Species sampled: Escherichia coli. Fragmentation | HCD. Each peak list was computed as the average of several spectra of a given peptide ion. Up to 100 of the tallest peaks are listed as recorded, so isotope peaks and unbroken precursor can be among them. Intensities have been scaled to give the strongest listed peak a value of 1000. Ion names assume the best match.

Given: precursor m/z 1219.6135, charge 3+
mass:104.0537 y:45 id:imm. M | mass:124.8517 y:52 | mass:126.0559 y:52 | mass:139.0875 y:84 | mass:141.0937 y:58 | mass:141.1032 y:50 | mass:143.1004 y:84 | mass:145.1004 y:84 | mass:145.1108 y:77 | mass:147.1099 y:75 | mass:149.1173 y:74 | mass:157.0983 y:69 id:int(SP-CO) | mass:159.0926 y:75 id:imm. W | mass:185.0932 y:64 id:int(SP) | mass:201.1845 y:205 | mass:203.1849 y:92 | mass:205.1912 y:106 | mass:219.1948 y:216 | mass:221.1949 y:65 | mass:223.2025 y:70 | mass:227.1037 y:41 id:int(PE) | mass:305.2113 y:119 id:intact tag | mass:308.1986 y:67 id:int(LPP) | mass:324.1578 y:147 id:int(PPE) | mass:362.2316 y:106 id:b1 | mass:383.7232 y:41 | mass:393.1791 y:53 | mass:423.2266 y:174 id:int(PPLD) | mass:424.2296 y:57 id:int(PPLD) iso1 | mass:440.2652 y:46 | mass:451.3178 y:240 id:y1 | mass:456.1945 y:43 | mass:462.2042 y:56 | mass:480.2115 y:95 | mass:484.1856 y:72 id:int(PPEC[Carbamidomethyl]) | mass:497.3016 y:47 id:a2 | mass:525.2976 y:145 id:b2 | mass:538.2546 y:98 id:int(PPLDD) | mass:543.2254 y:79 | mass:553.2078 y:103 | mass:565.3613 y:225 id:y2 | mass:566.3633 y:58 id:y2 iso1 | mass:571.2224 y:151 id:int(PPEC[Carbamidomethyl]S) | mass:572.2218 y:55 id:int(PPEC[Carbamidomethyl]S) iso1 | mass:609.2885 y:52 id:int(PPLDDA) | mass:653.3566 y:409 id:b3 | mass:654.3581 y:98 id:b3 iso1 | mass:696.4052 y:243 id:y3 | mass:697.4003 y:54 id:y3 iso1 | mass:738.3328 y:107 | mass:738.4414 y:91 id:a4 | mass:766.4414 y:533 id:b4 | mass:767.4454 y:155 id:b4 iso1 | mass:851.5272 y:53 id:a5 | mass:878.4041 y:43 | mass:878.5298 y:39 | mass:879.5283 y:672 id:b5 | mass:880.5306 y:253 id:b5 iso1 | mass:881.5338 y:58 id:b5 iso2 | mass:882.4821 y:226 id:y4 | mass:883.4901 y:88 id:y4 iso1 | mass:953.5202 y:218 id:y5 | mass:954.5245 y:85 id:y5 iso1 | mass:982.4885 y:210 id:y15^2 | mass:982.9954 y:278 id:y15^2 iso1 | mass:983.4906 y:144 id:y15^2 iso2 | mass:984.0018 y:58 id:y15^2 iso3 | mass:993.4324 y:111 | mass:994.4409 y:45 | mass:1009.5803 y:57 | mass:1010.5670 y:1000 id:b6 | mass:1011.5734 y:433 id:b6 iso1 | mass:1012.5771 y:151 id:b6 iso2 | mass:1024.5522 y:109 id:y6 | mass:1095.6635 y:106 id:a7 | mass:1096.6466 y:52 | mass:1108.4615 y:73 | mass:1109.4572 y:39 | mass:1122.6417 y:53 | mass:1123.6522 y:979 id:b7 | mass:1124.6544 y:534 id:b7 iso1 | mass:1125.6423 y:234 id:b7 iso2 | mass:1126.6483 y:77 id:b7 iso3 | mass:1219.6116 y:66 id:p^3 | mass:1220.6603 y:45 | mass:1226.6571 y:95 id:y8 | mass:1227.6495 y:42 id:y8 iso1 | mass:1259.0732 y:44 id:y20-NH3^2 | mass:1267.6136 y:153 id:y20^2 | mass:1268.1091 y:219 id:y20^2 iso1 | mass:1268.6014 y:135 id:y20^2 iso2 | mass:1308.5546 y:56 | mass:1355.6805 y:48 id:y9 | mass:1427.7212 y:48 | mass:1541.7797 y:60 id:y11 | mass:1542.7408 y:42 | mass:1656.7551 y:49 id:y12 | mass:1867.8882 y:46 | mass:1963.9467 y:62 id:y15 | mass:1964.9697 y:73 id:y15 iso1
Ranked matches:
- [iTRAQ8plex]-GYQLIMLPPEC[Carbamidomethyl]SPPLDDAETTAAWMNK[iTRAQ8plex]	99%
Modifications: an iTRAQ 8-plex tag on the N-terminus, carbamidomethylation on C11 and an iTRAQ 8-plex tag on K27
Elemental formula: C148[13C]14H254N38[15N]2O49S3
Theoretical neutral mass: 3655.8186 Da
Share of listed intensity explained: 79%
Backbone bonds with an ion: 18 of 26
Residues the ladder does not order: P8-S12, P13-L15, D17-A18